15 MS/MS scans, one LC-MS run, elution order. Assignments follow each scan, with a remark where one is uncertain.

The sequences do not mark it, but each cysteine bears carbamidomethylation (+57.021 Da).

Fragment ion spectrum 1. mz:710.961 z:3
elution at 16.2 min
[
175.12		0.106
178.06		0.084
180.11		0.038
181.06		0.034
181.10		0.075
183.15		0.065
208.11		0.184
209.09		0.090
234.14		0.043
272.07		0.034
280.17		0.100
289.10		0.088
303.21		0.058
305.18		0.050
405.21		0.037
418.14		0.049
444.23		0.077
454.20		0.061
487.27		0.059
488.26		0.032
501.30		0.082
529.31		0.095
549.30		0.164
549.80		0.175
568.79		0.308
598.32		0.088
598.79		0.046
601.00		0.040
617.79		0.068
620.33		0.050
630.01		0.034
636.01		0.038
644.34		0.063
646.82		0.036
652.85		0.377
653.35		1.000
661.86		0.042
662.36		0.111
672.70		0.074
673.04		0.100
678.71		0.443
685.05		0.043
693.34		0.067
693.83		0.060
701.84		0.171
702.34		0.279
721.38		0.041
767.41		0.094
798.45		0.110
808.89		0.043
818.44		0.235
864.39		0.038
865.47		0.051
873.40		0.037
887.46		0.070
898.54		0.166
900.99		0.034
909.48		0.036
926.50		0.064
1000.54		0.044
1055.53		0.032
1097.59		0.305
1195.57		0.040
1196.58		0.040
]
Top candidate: CQETESNEEQSIS(ph)PEKR (probable, 85%); else another sequence or form (outside chance, 15%)
Elemental formula: C80H132N25O39PS | Calculated mass: 2129.8573 Da | Residues the ladder does not order: C1-Q2, T4-S13, P14-E15
Explained peaks: 175.12 (y1) | 272.07 (b2-NH3) | 289.10 (b2) | 303.21 (y2) | 418.14 (b3) | 529.31 (y4) | 693.34 (y12-H3PO4²⁺) | 798.45 (y7-H3PO4) | 926.50 (y8-H3PO4)

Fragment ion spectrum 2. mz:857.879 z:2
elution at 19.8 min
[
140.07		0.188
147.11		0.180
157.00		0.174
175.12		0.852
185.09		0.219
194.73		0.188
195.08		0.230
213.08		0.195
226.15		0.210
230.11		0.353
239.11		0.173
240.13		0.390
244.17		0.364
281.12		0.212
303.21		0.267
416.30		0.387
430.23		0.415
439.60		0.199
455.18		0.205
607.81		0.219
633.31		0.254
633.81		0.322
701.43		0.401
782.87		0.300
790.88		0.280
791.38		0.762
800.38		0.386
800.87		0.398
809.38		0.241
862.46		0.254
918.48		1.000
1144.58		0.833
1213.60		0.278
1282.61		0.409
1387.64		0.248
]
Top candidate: QTSSS(ph)PEGCGVEIKR (favoured, 80%); else QTS(ph)SSPEGCGVEIKR (outside chance, 10%); else QTSS(ph)SPEGCGVEIKR (outside chance, 5%)
Same sequence; the site is what is uncertain.
Explained peaks (top candidate): 175.12 (y1) | 213.08 (b2-NH3) | 230.11 (b2) | 303.21 (y2) | 416.30 (y3) | 701.43 (y6) | 918.48 (y8) | 1144.58 (y10) | 1213.60 (y11-H3PO4)

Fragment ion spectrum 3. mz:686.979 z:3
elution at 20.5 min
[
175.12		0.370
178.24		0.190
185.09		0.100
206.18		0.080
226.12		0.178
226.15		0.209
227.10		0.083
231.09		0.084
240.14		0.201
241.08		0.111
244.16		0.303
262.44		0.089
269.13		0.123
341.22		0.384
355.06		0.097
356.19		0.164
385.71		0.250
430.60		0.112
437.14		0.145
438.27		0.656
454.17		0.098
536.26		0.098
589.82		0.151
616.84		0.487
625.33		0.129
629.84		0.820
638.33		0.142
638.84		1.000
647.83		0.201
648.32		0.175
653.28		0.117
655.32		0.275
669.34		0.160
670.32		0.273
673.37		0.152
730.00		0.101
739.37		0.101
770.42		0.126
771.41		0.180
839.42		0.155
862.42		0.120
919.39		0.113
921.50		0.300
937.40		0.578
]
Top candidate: unidentified

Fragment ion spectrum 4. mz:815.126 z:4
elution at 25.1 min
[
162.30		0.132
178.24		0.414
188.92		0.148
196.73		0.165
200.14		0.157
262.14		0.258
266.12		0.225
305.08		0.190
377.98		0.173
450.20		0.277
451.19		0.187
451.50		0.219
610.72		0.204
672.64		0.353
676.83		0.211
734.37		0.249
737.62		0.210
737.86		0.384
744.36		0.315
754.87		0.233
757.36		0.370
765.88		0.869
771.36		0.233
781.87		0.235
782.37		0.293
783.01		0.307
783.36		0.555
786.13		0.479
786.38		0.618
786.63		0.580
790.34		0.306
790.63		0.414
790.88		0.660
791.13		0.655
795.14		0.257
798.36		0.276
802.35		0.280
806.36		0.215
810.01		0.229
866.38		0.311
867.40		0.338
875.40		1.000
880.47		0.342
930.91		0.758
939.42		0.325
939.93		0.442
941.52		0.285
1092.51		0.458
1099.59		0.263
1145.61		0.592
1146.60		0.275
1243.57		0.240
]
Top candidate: GSS(ph)PIRGVSGPPAHQGLGGPGHRPSSHCGMDK (uncertain, 50%); else GSSPIRGVS(ph)GPPAHQGLGGPGHRPSSHCGMDK (outside chance, 25%); else GS(ph)SPIRGVSGPPAHQGLGGPGHRPSSHCGMDK (outside chance, 10%)
Same sequence; the site is what is uncertain.
Explained peaks (top candidate): 262.14 (y2) | 450.20 (y4) | 734.37 (b16-H3PO4²⁺) | 783.36 (b16²⁺) | 790.34 (y15²⁺) | 790.63 (p-H3PO4⁴⁺) | 790.88 (p-H3PO4⁴⁺ iso1) | 791.13 (p-H3PO4⁴⁺ iso2) | 866.38 (y17-H2O²⁺) | 875.40 (y17²⁺) | 880.47 (b10-H3PO4) | 930.91 (y18-NH3²⁺) | 939.42 (y18²⁺) | 1145.61 (b13-H3PO4) | 1243.57 (b13)

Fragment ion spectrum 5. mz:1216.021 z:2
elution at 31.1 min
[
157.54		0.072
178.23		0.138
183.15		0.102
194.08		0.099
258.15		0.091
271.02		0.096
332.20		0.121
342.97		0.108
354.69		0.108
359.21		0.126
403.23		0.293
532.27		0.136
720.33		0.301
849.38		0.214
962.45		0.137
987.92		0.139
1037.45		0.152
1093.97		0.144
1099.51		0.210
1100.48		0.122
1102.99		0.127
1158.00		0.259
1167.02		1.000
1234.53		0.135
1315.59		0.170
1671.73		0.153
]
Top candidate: KMVSSEGS(ph)TESEHLEGMEAGQK (uncertain, 40%); else KMVSS(ph)EGSTESEHLEGMEAGQK (outside chance, 20%); else KMVS(ph)SEGSTESEHLEGMEAGQK (outside chance, 15%); else KMVSSEGST(ph)ESEHLEGMEAGQK (outside chance, 10%)
Same sequence; the site is what is uncertain.
Explained peaks (top candidate): 258.15 (y2-NH3) | 332.20 (y3) | 359.21 (b3) | 403.23 (y4) | 532.27 (y5) | 720.33 (y7) | 849.38 (y8) | 962.45 (y9) | 987.92 (y19-H3PO4²⁺) | 1037.45 (y20-H3PO4²⁺) | 1093.97 (b21-H3PO4²⁺) | 1099.51 (y10) | 1102.99 (y21-H3PO4²⁺) | 1167.02 (p-H3PO4²⁺) | 1234.53 (b12-H3PO4) | 1315.59 (y12) | 1671.73 (y16-H3PO4)

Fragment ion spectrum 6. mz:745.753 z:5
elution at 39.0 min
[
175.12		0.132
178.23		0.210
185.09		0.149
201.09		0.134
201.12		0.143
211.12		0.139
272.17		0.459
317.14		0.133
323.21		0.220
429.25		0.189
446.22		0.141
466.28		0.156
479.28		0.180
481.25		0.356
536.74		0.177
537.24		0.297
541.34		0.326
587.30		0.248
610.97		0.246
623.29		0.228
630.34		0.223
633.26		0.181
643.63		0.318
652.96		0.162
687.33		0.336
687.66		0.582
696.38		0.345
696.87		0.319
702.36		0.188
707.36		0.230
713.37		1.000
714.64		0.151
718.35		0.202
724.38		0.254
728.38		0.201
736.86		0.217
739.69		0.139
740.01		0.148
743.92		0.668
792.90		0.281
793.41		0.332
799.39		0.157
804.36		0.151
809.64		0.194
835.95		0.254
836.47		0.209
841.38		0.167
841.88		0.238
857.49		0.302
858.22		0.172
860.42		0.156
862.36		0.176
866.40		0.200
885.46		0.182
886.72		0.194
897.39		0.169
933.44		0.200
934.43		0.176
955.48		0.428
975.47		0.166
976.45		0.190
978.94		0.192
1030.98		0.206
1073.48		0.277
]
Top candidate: ARPSS(ph)PSTTWHRPASPCPSPGPGHALPPKPPS(ph)PR (outside chance, 35%); else ARPSSPSTTWHRPAS(ph)PCPSPGPGHALPPKPPS(ph)PR (outside chance, 10%); else ARPS(ph)SPSTTWHRPASPCPSPGPGHALPPKPPS(ph)PR (outside chance, 10%); else another sequence or form (uncertain, 45%)
Same sequence; the site is what is uncertain.
Explained peaks (top candidate): 175.12 (y1) | 211.12 (b2-NH3) | 272.17 (y2) | 317.14 (y5²⁺) | 323.21 (int PPK) | 429.25 (y8-H3PO4²⁺) | 481.25 (b5-H3PO4) | 633.26 (y5) | 652.96 (b17³⁺) | 707.36 (y13-NH3²⁺) | 743.92 (y15-H3PO4²⁺) | 792.90 (y15²⁺) | 835.95 (y17-H3PO4²⁺) | 841.38 (b15-H2O²⁺) | 841.88 (b15-NH3²⁺) | 857.49 (y8-H3PO4) | 955.48 (y8) | 978.94 (b17²⁺)

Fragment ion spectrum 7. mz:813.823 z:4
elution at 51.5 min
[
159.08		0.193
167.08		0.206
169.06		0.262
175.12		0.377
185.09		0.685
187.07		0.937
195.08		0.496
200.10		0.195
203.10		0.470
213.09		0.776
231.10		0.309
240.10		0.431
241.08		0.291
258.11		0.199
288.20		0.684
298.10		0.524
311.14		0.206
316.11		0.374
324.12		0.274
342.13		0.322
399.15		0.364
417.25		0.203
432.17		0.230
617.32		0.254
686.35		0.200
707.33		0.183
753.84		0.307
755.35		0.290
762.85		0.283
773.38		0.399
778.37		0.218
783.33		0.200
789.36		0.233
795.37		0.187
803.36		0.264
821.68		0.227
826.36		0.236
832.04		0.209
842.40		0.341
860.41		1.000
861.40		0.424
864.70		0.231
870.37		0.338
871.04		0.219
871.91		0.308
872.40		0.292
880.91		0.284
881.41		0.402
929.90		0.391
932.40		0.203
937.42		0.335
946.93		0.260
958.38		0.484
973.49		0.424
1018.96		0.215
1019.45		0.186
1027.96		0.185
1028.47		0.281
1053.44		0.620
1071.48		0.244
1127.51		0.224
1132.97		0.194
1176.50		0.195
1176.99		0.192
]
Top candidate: ETEGEEQAQYMHVGS(ph)CQHLSSS(ph)AEELR (favoured, 80%); else ETEGEEQAQYMHVGS(ph)CQHLSS(ph)SAEELR (outside chance, 5%); else another sequence or form (outside chance, 15%)
Same sequence; the site is what is uncertain.
Explained peaks (top candidate): 175.12 (y1) | 203.10 (a2) | 213.09 (b2-H2O) | 231.10 (b2) | 288.20 (y2) | 298.10 (int EGE-H2O) | 316.11 (int EGE) | 342.13 (b3-H2O) | 399.15 (b4-H2O) | 417.25 (y3) | 432.17 (int YMH) | 617.32 (y5) | 686.35 (y6-H3PO4) | 773.38 (y7-H3PO4) | 860.41 (y8-H3PO4) | 929.90 (y16-H3PO4²⁺) | 958.38 (y8) | 973.49 (y9-H3PO4) | 1071.48 (y9) | 1176.50 (y20-H3PO4²⁺)

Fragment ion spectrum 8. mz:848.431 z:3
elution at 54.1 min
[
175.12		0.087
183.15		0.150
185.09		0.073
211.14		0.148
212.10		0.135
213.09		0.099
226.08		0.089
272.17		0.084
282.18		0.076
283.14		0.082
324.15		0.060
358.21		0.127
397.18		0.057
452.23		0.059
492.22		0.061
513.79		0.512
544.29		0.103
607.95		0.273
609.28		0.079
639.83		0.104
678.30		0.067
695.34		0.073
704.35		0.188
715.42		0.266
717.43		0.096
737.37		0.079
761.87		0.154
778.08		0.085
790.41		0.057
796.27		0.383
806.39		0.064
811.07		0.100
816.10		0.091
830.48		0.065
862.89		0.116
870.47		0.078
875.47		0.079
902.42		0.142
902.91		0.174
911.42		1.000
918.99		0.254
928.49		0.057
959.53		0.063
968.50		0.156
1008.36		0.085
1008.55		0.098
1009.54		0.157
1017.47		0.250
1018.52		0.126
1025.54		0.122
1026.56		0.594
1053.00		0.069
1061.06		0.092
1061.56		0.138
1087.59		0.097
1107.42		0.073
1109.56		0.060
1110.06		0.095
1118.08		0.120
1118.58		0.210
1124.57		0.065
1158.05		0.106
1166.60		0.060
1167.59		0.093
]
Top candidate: IPNANVSGSHRGS(ph)VQELSTIQIR (uncertain, 50%); else IPNANVSGS(ph)HRGSVQELSTIQIR (outside chance, 25%); else IPNANVSGSHRGSVQELS(ph)TIQIR (outside chance, 5%); else another sequence or form (outside chance, 20%)
Same sequence; the site is what is uncertain.
Explained peaks (top candidate): 175.12 (y1) | 183.15 (a2) | 211.14 (b2) | 717.43 (y6) | 875.47 (y16-H3PO4²⁺) | 918.99 (y17-H3PO4²⁺) | 1025.54 (y19-H3PO4²⁺) | 1061.06 (y20-H3PO4²⁺) | 1061.56 (y20-H3PO4²⁺ iso1) | 1087.59 (y9) | 1110.06 (y20²⁺) | 1118.08 (y21-H3PO4²⁺) | 1118.58 (y21-H3PO4²⁺ iso1) | 1158.05 (y21-H2O²⁺) | 1166.60 (y22-H3PO4²⁺)

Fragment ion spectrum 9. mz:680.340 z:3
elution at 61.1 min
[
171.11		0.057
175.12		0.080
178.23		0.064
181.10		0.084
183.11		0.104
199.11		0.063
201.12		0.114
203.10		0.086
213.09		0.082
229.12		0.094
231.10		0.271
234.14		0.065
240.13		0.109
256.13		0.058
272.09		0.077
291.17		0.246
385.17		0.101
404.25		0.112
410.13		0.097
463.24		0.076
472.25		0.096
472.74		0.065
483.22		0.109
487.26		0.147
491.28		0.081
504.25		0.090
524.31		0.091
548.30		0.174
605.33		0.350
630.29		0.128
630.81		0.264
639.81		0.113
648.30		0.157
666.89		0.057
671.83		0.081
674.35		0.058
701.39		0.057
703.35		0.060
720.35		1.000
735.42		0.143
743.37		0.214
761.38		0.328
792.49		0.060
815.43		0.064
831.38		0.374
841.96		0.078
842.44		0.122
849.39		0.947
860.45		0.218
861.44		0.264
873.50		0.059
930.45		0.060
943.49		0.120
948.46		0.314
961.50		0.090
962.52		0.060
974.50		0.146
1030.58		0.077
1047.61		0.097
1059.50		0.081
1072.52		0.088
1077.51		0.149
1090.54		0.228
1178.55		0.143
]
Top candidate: no reliable match

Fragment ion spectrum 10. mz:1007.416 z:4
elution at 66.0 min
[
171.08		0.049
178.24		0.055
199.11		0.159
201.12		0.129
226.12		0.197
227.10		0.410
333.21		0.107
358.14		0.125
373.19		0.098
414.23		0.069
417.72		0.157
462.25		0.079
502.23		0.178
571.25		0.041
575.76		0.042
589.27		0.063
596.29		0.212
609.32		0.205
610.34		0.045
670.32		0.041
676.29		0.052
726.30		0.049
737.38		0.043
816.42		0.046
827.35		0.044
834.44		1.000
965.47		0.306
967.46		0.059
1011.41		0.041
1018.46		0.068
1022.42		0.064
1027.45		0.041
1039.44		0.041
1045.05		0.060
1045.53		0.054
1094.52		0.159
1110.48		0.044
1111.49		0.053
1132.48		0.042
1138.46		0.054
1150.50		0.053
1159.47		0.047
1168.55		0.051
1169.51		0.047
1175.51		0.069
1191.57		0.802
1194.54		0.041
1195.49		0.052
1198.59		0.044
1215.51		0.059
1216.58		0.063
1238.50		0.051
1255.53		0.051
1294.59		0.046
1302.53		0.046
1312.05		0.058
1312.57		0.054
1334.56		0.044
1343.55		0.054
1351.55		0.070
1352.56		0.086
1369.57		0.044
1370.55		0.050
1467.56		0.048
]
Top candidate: DLKGPS(ph)SQEDESGGLEDS(ph)PDRGACSTPEMPQFESVK (uncertain, 45%); else DLKGPSS(ph)QEDESGGLEDS(ph)PDRGACSTPEMPQFESVK (outside chance, 35%); else DLKGPSSQEDES(ph)GGLEDS(ph)PDRGACSTPEMPQFESVK (outside chance, 5%)
Same sequence; the site is what is uncertain.
Explained peaks (top candidate): 199.11 (b4-NH3²⁺) | 201.12 (a2) | 226.12 (int PQ) | 227.10 (int PE) | 333.21 (y3) | 358.14 (int PEM) | 373.19 (int PQF) | 414.23 (b4) | 417.72 (y7²⁺) | 462.25 (y4) | 502.23 (int PQFE) | 589.27 (int PQFES) | 596.29 (y10²⁺) | 609.32 (y5) | 737.38 (y6) | 816.42 (y7-H2O) | 834.44 (y7) | 965.47 (y8) | 1018.46 (y18²⁺) | 1022.42 (b9) | 1094.52 (y9) | 1110.48 (y20-H3PO4²⁺) | 1159.47 (y20²⁺) | 1191.57 (y10) | 1195.49 (b23-H3PO4²⁺) | 1312.57 (b13-H3PO4) | 1369.57 (b14-H3PO4) | 1467.56 (b14)

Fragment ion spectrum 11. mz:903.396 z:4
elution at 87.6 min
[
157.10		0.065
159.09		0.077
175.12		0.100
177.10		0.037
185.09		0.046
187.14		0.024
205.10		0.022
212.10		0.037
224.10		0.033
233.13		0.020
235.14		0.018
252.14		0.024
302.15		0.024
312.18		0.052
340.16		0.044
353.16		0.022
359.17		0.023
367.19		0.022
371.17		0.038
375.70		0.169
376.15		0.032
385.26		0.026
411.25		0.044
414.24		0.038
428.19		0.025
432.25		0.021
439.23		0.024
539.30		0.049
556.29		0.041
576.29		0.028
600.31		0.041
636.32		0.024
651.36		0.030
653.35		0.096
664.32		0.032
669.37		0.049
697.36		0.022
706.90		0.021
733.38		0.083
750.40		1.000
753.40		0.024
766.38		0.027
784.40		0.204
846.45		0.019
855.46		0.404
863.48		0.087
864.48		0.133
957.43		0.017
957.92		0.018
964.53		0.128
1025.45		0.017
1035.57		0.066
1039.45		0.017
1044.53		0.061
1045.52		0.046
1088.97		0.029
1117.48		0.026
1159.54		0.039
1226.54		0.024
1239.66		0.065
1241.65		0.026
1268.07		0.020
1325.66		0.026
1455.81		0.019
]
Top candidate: SPWGKLDPYDS(ph)S(ph)EDDKEYVGFATLPNQVHR (uncertain, 50%); else SPWGKLDPYDSS(ph)EDDKEY(ph)VGFATLPNQVHR (outside chance, 25%); else SPWGKLDPYDS(ph)SEDDKEY(ph)VGFATLPNQVHR (outside chance, 25%)
Same sequence; the site is what is uncertain.
Explained peaks (top candidate): 157.10 (a2) | 159.09 (immonium W) | 175.12 (y1) | 177.10 (int GF-CO) | 185.09 (b2) | 205.10 (int GF) | 212.10 (int PN) | 312.18 (y2) | 340.16 (int PNQ) | 353.16 (b3-H2O) | 367.19 (y6-NH3²⁺) | 371.17 (b3) | 375.70 (y6²⁺) | 376.15 (int DPY) | 411.25 (y3) | 414.24 (int GKLD) | 428.19 (b4) | 432.25 (y7²⁺) | 439.23 (int PNQV) | 539.30 (y4) | 556.29 (b5) | 576.29 (int PNQVH) | 636.32 (y5-NH3) | 651.36 (b6-H2O) | 653.35 (y5) | 669.37 (b6) | 697.36 (int PWGKLD) | 733.38 (y6-NH3) | 750.40 (y6) | 766.38 (b7-H2O) | 784.40 (b7) | 846.45 (y7-NH3) | 863.48 (y7) | 964.53 (y8) | 1035.57 (y9) | 1159.54 (b10) | 1239.66 (y11)

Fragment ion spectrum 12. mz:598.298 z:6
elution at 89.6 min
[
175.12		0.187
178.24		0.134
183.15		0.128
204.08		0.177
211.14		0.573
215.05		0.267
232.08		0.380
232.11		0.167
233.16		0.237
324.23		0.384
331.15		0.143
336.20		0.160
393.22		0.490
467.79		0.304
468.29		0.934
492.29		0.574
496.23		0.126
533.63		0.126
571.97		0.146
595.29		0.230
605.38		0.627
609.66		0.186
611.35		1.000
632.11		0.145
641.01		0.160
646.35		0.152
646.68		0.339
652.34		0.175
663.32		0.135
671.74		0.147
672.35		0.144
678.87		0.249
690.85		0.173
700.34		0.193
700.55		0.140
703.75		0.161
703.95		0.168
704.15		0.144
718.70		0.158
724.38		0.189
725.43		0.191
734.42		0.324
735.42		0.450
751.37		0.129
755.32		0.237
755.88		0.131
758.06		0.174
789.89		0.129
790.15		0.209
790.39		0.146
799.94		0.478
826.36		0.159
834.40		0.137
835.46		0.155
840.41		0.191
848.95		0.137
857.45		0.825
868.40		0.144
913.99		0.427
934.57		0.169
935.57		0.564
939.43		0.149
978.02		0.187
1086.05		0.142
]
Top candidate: ACVVHGSDLKDMTSEQLDEILRDHTEIVFAR (secure, 99%)
Elemental formula: C152H246N44O52S2 | Calculated mass: 3583.7399 Da | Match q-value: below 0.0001 | Residues the ladder does not order: A1-C2, V4-D8, K10-M12, S14-E15, L21-H24, F29-A30
Explained peaks: 175.12 (y1) | 204.08 (a2) | 232.08 (b2) | 331.15 (b3) | 336.20 (int VVH) | 393.22 (y3) | 492.29 (y4) | 533.63 (y13³⁺) | 571.97 (y14³⁺) | 595.29 (p-H2O⁶⁺) | 605.38 (y5) | 609.66 (y15³⁺) | 652.34 (y16³⁺) | 678.87 (y11²⁺) | 724.38 (y18³⁺) | 734.42 (y6) | 735.42 (y12²⁺) | 758.06 (y19³⁺) | 799.94 (y13²⁺) | 826.36 (b8) | 835.46 (y7) | 848.95 (y14-NH3²⁺) | 857.45 (y14²⁺) | 913.99 (y15²⁺) | 939.43 (b9) | 978.02 (y16²⁺) | 1086.05 (y18²⁺)

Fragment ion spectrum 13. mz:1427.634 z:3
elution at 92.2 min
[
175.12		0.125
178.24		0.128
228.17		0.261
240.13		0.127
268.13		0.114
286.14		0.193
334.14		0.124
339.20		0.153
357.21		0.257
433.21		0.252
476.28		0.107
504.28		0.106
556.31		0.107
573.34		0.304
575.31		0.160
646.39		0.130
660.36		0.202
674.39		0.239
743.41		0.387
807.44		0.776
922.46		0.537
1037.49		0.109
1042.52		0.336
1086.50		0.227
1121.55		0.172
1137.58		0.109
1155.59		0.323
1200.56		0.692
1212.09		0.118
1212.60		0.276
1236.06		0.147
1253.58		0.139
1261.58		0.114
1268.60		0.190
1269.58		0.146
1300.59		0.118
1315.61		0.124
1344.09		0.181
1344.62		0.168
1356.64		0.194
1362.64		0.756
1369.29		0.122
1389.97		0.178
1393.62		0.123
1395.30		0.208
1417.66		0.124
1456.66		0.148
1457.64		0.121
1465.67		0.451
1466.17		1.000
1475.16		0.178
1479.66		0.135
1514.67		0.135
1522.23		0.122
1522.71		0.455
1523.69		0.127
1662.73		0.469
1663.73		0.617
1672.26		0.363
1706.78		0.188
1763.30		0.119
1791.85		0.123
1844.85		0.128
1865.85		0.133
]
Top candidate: VKEFGIS(ph)PSDIPFSQGGGSRPDLS(ph)PSYDYDDFSPSITR (probable, 85%); else VKEFGISPS(ph)DIPFSQGGGSRPDLS(ph)PSYDYDDFSPSITR (outside chance, 5%)
Same sequence; the site is what is uncertain.
Elemental formula: C183H272N46O69P2 | Calculated mass: 4279.8664 Da | Residues the ladder does not order: V1-K2, G5-I6, S7-I11, P12-S24, P25-D28, S35-T37
Explained peaks (top candidate): 175.12 (y1) | 228.17 (b2) | 334.14 (int EFG) | 339.20 (b3-H2O) | 357.21 (b3) | 476.28 (y4) | 504.28 (b4) | 556.31 (y5-NH3) | 573.34 (y5) | 646.39 (a6) | 660.36 (y6) | 674.39 (b6) | 743.41 (b7-H3PO4) | 807.44 (y7) | 922.46 (y8) | 1037.49 (y9) | 1042.52 (b10-H3PO4) | 1155.59 (b11-H3PO4) | 1200.56 (y10) | 1236.06 (y23-H3PO4²⁺) | 1253.58 (b11) | 1393.62 (b26-NH3²⁺) | 1465.67 (y27-H3PO4²⁺) | 1466.17 (y27-H3PO4²⁺ iso1) | 1475.16 (b27-NH3²⁺) | 1514.67 (y27²⁺) | 1662.73 (y14) | 1663.73 (y30-NH3²⁺) | 1844.85 (y16-H3PO4) | 1865.85 (b18-H2O)

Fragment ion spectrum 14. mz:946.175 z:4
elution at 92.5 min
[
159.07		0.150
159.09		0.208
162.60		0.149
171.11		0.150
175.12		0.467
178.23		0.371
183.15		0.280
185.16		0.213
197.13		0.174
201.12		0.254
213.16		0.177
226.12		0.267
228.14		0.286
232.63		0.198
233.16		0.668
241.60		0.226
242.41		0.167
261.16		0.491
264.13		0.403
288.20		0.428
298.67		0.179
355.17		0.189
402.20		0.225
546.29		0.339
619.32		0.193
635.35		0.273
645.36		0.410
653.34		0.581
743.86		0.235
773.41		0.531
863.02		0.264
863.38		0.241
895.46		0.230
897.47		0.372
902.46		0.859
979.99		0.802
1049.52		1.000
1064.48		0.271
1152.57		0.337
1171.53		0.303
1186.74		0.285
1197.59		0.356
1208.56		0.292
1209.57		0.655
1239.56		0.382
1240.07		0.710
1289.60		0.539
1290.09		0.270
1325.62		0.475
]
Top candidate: SAKDSDDEEEVVHVDRDHFMDEFFEQVEEIR (probable, 90%)
Elemental formula: C161H237N43O61S | Calculated mass: 3780.6486 Da | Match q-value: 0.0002 | Residues the ladder does not order: S1-A2, K3-D4, S5-V12, H13-D21, E22-F23
Explained peaks: 159.07 (b2) | 175.12 (y1) | 288.20 (y2) | 402.20 (b4) | 546.29 (y4) | 645.36 (y5) | 773.41 (y6) | 902.46 (y7) | 1049.52 (y8) | 1208.56 (y29³⁺) | 1239.56 (y19²⁺) | 1240.07 (y19²⁺ iso1) | 1325.62 (y10)

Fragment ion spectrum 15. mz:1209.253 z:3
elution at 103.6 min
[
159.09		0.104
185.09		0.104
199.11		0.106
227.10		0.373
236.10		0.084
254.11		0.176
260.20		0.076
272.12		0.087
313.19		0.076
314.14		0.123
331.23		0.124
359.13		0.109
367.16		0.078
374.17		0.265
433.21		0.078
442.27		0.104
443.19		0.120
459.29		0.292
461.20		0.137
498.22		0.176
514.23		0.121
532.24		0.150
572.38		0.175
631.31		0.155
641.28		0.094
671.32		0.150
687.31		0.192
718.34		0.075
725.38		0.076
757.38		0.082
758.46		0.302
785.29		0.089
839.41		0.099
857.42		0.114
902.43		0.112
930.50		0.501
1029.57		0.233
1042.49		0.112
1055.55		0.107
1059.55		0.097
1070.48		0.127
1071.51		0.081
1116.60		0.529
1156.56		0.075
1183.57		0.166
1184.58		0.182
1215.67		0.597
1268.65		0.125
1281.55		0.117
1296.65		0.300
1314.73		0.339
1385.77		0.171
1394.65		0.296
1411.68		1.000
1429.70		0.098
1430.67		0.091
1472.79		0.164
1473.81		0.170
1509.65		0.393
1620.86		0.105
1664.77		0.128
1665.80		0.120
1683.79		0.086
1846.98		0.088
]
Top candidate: TGS(ph)ESSRPNTALLDPSSPEFSAVVSVGDWLQAIK (outside chance, 30%); else TGSES(ph)SRPNTALLDPSSPEFSAVVSVGDWLQAIK (outside chance, 30%); else T(ph)GSESSRPNTALLDPSSPEFSAVVSVGDWLQAIK (outside chance, 20%); else TGSESS(ph)RPNTALLDPSSPEFSAVVSVGDWLQAIK (outside chance, 15%)
Same sequence; the site is what is uncertain.
Explained peaks (top candidate): 159.09 (immonium W) | 185.09 (int PS) | 199.11 (int PE-CO) | 227.10 (int PE) | 254.11 (int PSS-H2O) | 260.20 (y2) | 272.12 (int PSS) | 313.19 (int LQA) | 314.14 (int SPE) | 331.23 (y3) | 359.13 (int GDW) | 374.17 (int PEF) | 442.27 (y4-NH3) | 459.29 (y4) | 461.20 (int SPEF) | 498.22 (int PSSPE) | 532.24 (int PEFSA) | 572.38 (y5) | 631.31 (int PEFSAV) | 641.28 (b12²⁺) | 687.31 (b7-H3PO4) | 758.46 (y6) | 785.29 (b7) | 930.50 (y8) | 1029.57 (y9) | 1070.48 (b11-H3PO4) | 1116.60 (y10) | 1156.56 (y32³⁺) | 1183.57 (b12-H3PO4) | 1184.58 (b12-H3PO4 iso1) | 1215.67 (y11) | 1281.55 (b12) | 1296.65 (b13-H3PO4) | 1314.73 (y12) | 1385.77 (y13) | 1394.65 (b13) | 1411.68 (b14-H3PO4) | 1472.79 (y14) | 1509.65 (b14) | 1683.79 (b32²⁺)

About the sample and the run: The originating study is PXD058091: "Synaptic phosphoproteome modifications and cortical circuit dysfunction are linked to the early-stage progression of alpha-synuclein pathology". The sample comes from Mus musculus. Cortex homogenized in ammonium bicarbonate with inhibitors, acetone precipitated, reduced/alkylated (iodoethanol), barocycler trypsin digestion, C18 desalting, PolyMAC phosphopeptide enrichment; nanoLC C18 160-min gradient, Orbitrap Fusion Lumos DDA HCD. Sample details: strain: C57; material: sensorimotor cortex homogenate; treatment: alpha-synuclein preformed fibrils; time: 3 months post-injection; extract: phosphopeptide enrichment (PolyMAC). The protease used was trypsin. The fragmentation method was HCD, and the measurements were made on Orbitrap Fusion Lumos.